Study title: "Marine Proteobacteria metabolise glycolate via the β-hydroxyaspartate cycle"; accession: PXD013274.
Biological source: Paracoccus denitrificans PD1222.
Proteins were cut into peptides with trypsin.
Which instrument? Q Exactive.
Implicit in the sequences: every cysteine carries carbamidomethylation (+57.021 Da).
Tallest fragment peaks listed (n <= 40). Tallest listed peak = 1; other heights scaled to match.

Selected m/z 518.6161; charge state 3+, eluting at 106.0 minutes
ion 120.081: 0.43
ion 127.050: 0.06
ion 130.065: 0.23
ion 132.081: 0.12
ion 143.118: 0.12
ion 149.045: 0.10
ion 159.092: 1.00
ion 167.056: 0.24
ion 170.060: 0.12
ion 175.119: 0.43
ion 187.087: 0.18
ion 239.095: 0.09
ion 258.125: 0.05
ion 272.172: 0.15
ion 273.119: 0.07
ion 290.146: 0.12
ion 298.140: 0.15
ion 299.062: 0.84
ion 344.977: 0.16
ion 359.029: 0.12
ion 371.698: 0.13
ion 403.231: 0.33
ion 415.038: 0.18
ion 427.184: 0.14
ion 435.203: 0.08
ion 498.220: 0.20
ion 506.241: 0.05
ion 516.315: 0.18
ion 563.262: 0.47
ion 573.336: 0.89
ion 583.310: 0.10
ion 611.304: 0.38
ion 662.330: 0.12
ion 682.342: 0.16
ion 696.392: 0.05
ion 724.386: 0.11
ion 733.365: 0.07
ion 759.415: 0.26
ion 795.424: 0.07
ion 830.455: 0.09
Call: IPAEEALAWGLIDR, 99%
Mods: none
Chemical formula: C71H112N18O21
Monoisotopic mass: 1552.8249 Da
Matched intensity: 54%
Bonds covered: 8 of 13
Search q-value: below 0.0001
Organism: Paracoccus denitrificans
Ions assigned: 159.092 (Imm-W), 573.336 (y5), 175.119 (y1), 611.304 (b6), 403.231 (y3), 759.415 (y6), 498.220 (internal-PAEEA), 516.315 (y4), 298.140 (internal-PAE), 427.184 (internal-PAEE), 371.698 (y6-NH3²⁺), 290.146 (y2), 724.386 (b7), 583.310 (a6), 830.455 (y7), 795.424 (b8), 273.119 (y2-NH3), 258.125 (internal-AW), 696.392 (a7)
Likely co-fragmented peptide: GDFDLAGFAVGAMER [z=3] - 435.203 (y3), 506.241 (y4), 563.262 (y5), 662.330 (y6), 733.365 (y7)